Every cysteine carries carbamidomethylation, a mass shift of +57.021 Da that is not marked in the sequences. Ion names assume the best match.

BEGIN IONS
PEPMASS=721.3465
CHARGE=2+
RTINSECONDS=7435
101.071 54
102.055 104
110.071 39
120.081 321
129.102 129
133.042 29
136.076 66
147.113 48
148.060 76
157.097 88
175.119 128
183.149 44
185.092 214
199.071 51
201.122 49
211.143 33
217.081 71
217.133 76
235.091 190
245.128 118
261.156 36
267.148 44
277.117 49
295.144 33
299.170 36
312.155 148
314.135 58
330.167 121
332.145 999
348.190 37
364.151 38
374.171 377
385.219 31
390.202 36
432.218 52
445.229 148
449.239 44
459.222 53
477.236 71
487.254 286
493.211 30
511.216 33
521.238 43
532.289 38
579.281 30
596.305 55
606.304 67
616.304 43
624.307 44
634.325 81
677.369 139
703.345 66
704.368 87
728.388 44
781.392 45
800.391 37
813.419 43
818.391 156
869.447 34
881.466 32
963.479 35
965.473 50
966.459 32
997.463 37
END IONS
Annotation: 148.06 = y1 +E, 235.09 = y2 +S, 332.15 = y3 +P, 445.23 = y4 +L, 818.39 = y7 +PFE, 965.47 = y8 +F, 217.08 = b2 +ES, 330.17 = b3 +L, 477.24 = b4 +F, 624.31 = b5 +F, 997.46 = b8 +PFE, 314.14 = y3-H2O, 800.39 = y7-H2O, 199.07 = b2-H2O, 312.16 = b3-H2O, 459.22 = b4-H2O, 606.30 = b5-H2O, 703.35 = b6-H2O, 102.06 = a1, 449.24 = a4, 596.31 = a5, 157.10 = internal PS-CO, 183.15 = internal LP-CO, 185.09 = internal PS, 201.12 = internal SL, 211.14 = internal LP, 217.13 = internal FP-CO, 245.13 = internal FP, 267.15 = internal FF-CO, 277.12 = internal FE, 295.14 = internal FF, 348.19 = internal SLF, 374.17 = internal PFE, 390.20 = internal FEL, 487.25 = internal PFEL, 521.24 = internal FPFE, 120.08 = Imm-F
Call: ESLFFPFELPSE (99%)
Mods: none; Elemental formula: C70H96N12O21; Error: -2.0 ppm; Explained intensity: 76%; Precursor neutral mass: 1440.678 Da

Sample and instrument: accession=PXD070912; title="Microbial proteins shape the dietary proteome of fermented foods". The sample: material: tempeh; extract: SDS lysate, S-Trap tryptic peptides. Proteins were proteolysed with trypsin. How were the spectra acquired? On Orbitrap Exploris 480, using HCD.